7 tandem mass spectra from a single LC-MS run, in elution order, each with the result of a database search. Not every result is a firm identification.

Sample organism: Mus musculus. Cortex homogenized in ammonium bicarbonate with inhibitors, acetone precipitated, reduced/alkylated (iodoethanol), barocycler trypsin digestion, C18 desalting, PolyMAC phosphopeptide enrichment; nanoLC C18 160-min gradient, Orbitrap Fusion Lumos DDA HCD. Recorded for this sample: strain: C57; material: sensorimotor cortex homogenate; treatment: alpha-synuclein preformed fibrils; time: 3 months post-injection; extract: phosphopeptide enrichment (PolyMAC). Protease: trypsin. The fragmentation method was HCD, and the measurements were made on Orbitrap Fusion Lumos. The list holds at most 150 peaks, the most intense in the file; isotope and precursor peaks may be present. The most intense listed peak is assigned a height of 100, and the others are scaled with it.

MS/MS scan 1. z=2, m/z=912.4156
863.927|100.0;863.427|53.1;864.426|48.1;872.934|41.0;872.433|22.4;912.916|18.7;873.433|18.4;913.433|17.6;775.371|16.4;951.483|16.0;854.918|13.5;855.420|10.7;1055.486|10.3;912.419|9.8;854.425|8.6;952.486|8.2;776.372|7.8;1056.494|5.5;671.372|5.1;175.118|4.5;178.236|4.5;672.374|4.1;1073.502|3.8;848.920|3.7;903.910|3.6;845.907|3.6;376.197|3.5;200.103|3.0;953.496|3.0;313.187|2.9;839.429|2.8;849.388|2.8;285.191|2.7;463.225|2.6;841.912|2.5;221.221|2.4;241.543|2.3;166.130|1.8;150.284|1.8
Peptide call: AGALMARPNS[Phospho]PQSSGSGR (prob. 90%)
Elemental formula: C69H119N26O28PS
Monoisotopic mass: 1822.8145 Da
Intensity explained: 67%
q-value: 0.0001
Neutral mass: 1822.817 Da
What each peak is: 175.118: y1; 376.197: y4; 463.225: y5; 775.371: y8; 200.103: b3; 313.187: b4; 671.372: b7; 1055.486: y11-H3PO4; 951.483: b10-H3PO4; 285.191: a4; 863.427: parent-H3PO4++; 903.910: parent-NH3++; 912.419: parent++; 672.374: b7 M+1; 776.372: y8 M+1; 863.927: parent-H3PO4++ M+1; 864.426: parent-H3PO4++ M+2; 912.916: parent++ M+1; 952.486: b10-H3PO4 M+1; 953.496: b10-H3PO4 M+2; 1056.494: y11-H3PO4 M+1

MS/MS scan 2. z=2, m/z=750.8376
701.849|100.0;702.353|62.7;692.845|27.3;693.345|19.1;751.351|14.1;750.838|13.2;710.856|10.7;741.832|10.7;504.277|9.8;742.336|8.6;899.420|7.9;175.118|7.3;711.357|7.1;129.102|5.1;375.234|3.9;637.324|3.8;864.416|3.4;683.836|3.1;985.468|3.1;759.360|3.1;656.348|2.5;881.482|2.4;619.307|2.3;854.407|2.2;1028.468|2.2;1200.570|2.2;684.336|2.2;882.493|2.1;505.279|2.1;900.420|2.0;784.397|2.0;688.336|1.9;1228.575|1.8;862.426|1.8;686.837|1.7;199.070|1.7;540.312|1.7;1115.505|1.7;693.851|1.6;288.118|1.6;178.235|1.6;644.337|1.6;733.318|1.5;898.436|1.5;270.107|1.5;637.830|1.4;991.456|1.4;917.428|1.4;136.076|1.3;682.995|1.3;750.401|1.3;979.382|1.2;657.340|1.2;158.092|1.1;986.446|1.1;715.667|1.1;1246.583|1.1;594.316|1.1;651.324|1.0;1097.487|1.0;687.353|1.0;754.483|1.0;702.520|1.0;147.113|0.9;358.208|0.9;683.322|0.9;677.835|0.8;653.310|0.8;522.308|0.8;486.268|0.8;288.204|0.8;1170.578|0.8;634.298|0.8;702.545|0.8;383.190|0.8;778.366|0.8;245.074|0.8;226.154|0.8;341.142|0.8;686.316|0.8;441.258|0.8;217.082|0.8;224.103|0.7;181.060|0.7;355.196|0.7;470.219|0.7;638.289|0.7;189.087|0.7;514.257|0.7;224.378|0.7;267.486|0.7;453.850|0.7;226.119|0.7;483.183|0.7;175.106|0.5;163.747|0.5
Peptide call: ESALSRAS[Phospho]DESLR (prob. 98%)
Elemental formula: C56H98N19O27P
Monoisotopic mass: 1499.6617 Da
Intensity explained: 63%
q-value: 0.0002
Neutral mass: 1499.661 Da
What each peak is: 175.118: y1; 288.204: y2; 375.234: y3; 504.277: y4; 619.307: y5; 686.316: y12++; 217.082: b2; 288.118: b3; 644.337: b6; 158.092: y1-NH3; 358.208: y3-NH3; 486.268: y4-H2O; 759.360: y7-H3PO4; 637.324: y12-H3PO4++; 199.070: b2-H2O; 270.107: b3-H2O; 383.190: b4-H2O; 470.219: b5-H2O; 784.397: b8-H3PO4; 899.420: b9-H3PO4; 979.382: b9-H2O; 1028.468: b10-H3PO4; 1115.505: b11-H3PO4; 1228.575: b12-H3PO4; 189.087: a2; 701.849: parent-H3PO4++; 741.832: parent-H2O++; 750.838: parent++; 505.279: y4 M+1; 637.830: y12-H3PO4++ M+1; 702.353: parent-H3PO4++ M+1; 742.336: parent-H2O++ M+1; 900.420: b9-H3PO4 M+1

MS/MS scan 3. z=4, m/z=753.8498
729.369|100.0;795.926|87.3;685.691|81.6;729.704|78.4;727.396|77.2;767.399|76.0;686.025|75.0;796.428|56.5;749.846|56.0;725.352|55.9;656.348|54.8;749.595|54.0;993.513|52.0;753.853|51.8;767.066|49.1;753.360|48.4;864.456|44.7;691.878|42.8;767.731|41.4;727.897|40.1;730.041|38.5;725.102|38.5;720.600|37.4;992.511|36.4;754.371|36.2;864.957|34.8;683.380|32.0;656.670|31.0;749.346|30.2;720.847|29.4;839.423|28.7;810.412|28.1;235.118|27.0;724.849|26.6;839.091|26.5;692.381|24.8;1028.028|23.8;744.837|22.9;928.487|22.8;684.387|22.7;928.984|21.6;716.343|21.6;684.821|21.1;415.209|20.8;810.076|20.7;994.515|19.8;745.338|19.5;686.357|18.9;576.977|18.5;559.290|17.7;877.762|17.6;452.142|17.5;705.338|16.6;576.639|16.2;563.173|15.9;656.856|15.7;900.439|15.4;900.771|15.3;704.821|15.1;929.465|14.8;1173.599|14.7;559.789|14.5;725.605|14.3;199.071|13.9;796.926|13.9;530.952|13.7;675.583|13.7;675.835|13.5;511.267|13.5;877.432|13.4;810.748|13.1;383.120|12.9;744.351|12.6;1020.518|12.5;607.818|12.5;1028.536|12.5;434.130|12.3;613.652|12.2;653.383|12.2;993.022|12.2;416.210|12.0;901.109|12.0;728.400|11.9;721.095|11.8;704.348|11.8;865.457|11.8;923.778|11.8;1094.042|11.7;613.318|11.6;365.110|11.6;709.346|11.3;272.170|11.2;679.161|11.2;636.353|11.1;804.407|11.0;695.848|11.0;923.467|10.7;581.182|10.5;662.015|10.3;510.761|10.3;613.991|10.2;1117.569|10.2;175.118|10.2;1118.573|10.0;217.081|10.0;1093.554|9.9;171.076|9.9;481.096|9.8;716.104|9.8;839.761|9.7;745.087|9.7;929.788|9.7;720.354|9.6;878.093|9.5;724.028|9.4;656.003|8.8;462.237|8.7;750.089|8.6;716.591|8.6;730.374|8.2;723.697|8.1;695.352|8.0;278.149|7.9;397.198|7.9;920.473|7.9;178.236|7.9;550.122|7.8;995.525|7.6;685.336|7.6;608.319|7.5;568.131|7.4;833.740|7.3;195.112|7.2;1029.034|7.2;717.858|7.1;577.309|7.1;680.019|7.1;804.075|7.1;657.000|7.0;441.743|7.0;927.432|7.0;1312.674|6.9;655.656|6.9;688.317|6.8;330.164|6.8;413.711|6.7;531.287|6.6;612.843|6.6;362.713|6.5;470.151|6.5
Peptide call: QSS[Phospho]DSELMAQQHHAASTGLASAAGPARPR (prob. 55%); or QSSDS[Phospho]ELMAQQHHAASTGLASAAGPARPR (prob. 20%); or QS[Phospho]SDSELMAQQHHAASTGLASAAGPARPR (prob. 20%)
Neutral mass: 3011.370 Da
What each peak is for the leading candidate: 175.118: y1; 272.170: y2; 653.383: y6; 362.713: y7++; 441.743: y9++; 612.843: y13++; 691.878: y15++; 727.396: y16++; 795.926: y17++; 530.952: y17+++; 864.456: y18++; 576.639: y18+++; 928.487: y19++; 992.511: y20++; 662.015: y20+++; 1028.028: y21++; 685.691: y21+++; 1093.554: y22++; 729.369: y22+++; 767.066: y23+++; 810.076: y24+++; 839.091: y25+++; 877.432: y26+++; 636.353: y6-NH3; 199.071: b2-NH3; 481.096: b4-NH3; 568.131: b5-NH3; 749.346: parent-H2O++++; 749.595: parent-NH3++++; 753.853: parent++++; 217.081: SE internal; 330.164: SEL internal; 531.287: y17+++ M+1; 576.977: y18+++ M+1; 577.309: y18+++ M+2; 686.025: y21+++ M+1; 686.357: y21+++ M+2; 692.381: y15++ M+1; 727.897: y16++ M+1; 728.400: y16++ M+2; 729.704: y22+++ M+1; 730.041: y22+++ M+2; 730.374: y22+++ M+3; 749.846: parent-NH3++++ M+1; 767.399: y23+++ M+1; 767.731: y23+++ M+2; 796.428: y17++ M+1; 796.926: y17++ M+2; 810.412: y24+++ M+1; 810.748: y24+++ M+2; 839.423: y25+++ M+1; 839.761: y25+++ M+2; 864.957: y18++ M+1; 865.457: y18++ M+2; 877.762: y26+++ M+1; 878.093: y26+++ M+2; 928.984: y19++ M+1; 1028.536: y21++ M+1; 1029.034: y21++ M+2

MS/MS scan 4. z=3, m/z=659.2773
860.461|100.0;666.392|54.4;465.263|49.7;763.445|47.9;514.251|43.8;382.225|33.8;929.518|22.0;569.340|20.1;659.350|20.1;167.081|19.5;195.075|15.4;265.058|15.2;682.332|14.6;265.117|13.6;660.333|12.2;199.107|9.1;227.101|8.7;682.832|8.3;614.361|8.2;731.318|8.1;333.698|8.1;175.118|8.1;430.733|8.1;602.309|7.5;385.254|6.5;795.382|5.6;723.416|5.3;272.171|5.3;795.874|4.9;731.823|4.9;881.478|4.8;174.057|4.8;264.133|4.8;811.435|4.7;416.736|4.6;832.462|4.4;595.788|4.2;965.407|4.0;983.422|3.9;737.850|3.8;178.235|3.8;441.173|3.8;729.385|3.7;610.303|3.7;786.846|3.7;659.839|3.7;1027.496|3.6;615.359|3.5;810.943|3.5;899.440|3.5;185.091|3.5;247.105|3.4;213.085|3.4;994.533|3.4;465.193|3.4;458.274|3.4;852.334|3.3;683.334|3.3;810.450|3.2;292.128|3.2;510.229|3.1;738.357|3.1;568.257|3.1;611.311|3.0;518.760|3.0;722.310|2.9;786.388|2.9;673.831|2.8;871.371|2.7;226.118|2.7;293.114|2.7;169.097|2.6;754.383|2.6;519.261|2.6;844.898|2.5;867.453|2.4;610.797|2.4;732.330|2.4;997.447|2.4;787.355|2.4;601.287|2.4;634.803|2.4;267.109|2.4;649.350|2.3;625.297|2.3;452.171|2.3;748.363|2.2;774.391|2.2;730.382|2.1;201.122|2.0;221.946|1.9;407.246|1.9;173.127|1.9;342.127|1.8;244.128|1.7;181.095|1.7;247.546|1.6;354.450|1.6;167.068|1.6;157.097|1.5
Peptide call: [Acetyl]-MDPEPTEHS[Phospho]TDGVSVPR (prob. 50%); or [Acetyl]-MDPEPTEHST[Phospho]DGVSVPR (prob. 40%)
Neutral mass: 1974.810 Da
What each peak is for the leading candidate: 175.118: y1; 272.171: y2; 458.274: y4; 614.361: y6; 729.385: y7; 997.447: y9; 731.318: y13++; 174.057: b1; 899.440: y9-H3PO4; 518.760: y10-H3PO4++; 682.332: y13-H3PO4++; 722.310: y13-H2O++; 786.846: y14-H2O++; 795.382: y15-H3PO4++; 519.261: y10-H3PO4++ M+1; 615.359: y6 M+1; 682.832: y13-H3PO4++ M+1; 683.334: y13-H3PO4++ M+2; 730.382: y7 M+1; 731.823: y13++ M+1; 732.330: y13++ M+2

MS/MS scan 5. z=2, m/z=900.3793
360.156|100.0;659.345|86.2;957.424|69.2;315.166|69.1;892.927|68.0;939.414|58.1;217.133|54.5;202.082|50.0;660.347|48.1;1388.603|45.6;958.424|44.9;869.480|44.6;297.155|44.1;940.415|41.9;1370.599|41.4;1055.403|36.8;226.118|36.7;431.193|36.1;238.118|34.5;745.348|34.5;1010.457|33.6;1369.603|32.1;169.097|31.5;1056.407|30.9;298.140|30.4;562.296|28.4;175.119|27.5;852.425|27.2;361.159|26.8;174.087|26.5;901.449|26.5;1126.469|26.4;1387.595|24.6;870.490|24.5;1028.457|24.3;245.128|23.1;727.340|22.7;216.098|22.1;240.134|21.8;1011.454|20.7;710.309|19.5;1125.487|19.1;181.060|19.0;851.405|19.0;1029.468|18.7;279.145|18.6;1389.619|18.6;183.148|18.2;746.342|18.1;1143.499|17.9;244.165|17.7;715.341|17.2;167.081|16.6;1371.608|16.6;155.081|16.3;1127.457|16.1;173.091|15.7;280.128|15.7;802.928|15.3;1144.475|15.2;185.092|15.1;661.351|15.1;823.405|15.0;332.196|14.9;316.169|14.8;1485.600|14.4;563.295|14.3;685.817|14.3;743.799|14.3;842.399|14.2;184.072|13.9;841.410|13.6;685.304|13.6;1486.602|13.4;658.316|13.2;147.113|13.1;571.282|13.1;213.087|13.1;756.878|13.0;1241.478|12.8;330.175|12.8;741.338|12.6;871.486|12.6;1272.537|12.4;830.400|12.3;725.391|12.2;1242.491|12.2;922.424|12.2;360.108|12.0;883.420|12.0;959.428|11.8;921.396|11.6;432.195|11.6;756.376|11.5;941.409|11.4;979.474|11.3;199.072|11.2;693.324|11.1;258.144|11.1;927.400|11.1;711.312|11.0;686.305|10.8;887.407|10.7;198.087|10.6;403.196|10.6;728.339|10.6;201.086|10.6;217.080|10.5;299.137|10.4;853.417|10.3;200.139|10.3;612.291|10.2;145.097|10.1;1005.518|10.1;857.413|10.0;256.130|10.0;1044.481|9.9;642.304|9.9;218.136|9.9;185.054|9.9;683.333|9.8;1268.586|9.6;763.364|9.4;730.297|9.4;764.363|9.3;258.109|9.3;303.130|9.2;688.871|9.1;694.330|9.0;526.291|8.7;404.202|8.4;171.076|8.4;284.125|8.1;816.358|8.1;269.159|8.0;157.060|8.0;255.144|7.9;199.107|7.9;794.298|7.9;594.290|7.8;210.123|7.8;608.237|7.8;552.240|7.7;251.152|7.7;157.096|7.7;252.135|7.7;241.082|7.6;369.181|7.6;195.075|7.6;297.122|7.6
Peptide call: NSLPFDAPDSS[Phospho]QEGQK (prob. 85%); or NSLPFDAPDS[Phospho]SQEGQK (prob. 15%)
Elemental formula: C72H111N20O32P
Monoisotopic mass: 1798.7411 Da
Intensity explained: 38%
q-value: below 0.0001
Neutral mass: 1798.744 Da
What each peak is for the leading candidate: 147.113: y1; 332.196: y3; 1055.403: y9; 1241.478: y11; 1485.600: y13; 202.082: b2; 315.166: b3; 745.348: b7; 842.399: b8; 957.424: b9; 1044.481: b10; 258.144: y2-NH3; 571.282: y5-H2O; 658.316: y6-H3PO4; 1028.457: y10-H3PO4; 1143.499: y11-H3PO4; 1387.595: y13-H3PO4; 184.072: b2-H2O; 185.054: b2-NH3; 297.155: b3-H2O; 298.140: b3-NH3; 727.340: b7-H2O; 939.414: b9-H2O; 1370.599: b13-H3PO4; 174.087: a2; 851.405: parent-H3PO4++; 284.125: DAP internal; 360.156: PFD internal; 431.193: PFDA internal; 316.169: b3 M+1; 361.159: PFD internal M+1; 432.195: PFDA internal M+1; 728.339: b7-H2O M+1; 940.415: b9-H2O M+1; 958.424: b9 M+1; 959.428: b9 M+2; 1029.468: y10-H3PO4 M+1; 1056.407: y9 M+1; 1242.491: y11 M+1; 1371.608: b13-H3PO4 M+1; 1486.602: y13 M+1

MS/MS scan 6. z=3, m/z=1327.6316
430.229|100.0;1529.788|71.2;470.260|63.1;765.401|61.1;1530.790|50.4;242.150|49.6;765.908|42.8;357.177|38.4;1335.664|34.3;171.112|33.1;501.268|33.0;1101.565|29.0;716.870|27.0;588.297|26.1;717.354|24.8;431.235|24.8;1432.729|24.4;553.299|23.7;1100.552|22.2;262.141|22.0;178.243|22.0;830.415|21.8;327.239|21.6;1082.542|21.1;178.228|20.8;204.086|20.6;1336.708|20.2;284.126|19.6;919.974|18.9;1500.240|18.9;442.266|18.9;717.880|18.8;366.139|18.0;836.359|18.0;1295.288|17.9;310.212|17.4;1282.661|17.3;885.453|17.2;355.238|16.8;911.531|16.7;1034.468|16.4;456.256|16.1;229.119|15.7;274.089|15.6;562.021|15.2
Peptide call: IGALDLTNSSSSSSPTTTTHS[Phospho]PAASPPPHTAVLESAPADK (prob. 20%); or IGALDLTNSSSSSS[Phospho]PTTTTHSPAASPPPHTAVLESAPADK (prob. 20%); or IGALDLTNSSSSSSPTTTTHSPAAS[Phospho]PPPHTAVLESAPADK (prob. 15%); or IGALDLTNSSSSS[Phospho]SPTTTTHSPAASPPPHTAVLESAPADK (prob. 5%)
Neutral mass: 3979.873 Da
What each peak is for the leading candidate: 262.141: y2; 430.229: y4; 501.268: y5; 588.297: y6; 717.354: y7; 830.415: y8; 1101.565: y11; 1335.664: y13; 1432.729: y14; 716.870: y14++; 1529.788: y15; 765.401: y15++; 171.112: b2; 242.150: b3; 355.238: b4; 470.260: b5; 885.453: b9; 919.974: y19-NH3++; 327.239: a4; 442.266: a5; 229.119: LD internal; 284.126: PAD internal; 357.177: GALD internal; 431.235: y4 M+1; 765.908: y15++ M+1; 1530.790: y15 M+1

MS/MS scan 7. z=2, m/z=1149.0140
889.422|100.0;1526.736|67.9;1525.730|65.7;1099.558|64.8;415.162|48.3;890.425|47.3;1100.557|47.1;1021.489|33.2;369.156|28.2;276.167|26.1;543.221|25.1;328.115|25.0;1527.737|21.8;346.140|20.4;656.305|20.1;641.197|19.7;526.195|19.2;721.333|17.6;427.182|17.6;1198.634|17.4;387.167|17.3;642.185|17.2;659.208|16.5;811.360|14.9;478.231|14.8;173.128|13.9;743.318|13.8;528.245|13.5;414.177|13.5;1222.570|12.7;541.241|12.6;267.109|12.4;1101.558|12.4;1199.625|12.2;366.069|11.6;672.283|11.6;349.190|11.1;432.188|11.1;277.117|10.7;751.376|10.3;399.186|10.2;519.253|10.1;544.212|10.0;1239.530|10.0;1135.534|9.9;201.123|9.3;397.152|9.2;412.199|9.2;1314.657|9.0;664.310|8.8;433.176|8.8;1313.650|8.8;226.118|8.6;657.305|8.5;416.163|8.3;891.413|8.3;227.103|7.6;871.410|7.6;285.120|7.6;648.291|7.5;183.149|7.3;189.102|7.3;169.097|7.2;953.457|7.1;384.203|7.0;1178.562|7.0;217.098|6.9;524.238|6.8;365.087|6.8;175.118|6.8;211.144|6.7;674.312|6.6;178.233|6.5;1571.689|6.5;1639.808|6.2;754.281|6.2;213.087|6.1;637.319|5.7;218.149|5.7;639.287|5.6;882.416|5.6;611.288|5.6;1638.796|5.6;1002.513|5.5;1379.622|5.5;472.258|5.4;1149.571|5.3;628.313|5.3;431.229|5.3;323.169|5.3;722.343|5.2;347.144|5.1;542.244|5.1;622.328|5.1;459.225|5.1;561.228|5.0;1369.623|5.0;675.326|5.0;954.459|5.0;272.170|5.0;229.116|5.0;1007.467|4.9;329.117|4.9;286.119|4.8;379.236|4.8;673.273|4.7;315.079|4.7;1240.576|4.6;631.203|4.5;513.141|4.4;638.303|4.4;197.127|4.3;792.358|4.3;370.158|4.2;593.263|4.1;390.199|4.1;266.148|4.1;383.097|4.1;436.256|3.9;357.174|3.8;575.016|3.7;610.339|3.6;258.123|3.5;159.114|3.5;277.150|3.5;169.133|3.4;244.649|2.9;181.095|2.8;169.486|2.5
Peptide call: QSS[Phospho]FEIPDDVPLPAGWEMAK (prob. 50%); or QS[Phospho]SFEIPDDVPLPAGWEMAK (prob. 45%)
Neutral mass: 2296.013 Da
What each peak is for the leading candidate: 218.149: y2; 349.190: y3; 478.231: y4; 664.310: y5; 721.333: y6; 889.422: y8; 1002.513: y9; 1099.558: y10; 1198.634: y11; 1313.650: y12; 1525.730: y14; 383.097: b3; 659.208: b5; 201.123: y2-NH3; 871.410: y8-H2O; 285.120: b3-H3PO4; 365.087: b3-H2O; 366.069: b3-NH3; 432.188: b4-H3PO4; 513.141: b4-NH3; 561.228: b5-H3PO4; 641.197: b5-H2O; 642.185: b5-NH3; 674.312: b6-H3PO4; 754.281: b6-H2O; 226.118: PAG internal; 328.115: PDD internal; 379.236: PLPA internal; 390.199: FEI internal; 412.199: PAGW internal; 427.182: PDDV internal; 436.256: PLPAG internal; 541.241: PAGWE internal; 637.319: PDDVPL internal; 672.283: PAGWEM internal; 329.117: PDD internal M+1; 542.244: PAGWE internal M+1; 722.343: y6 M+1; 890.425: y8 M+1; 1100.557: y10 M+1; 1101.558: y10 M+2; 1314.657: y12 M+1; 1526.736: y14 M+1; 1527.737: y14 M+2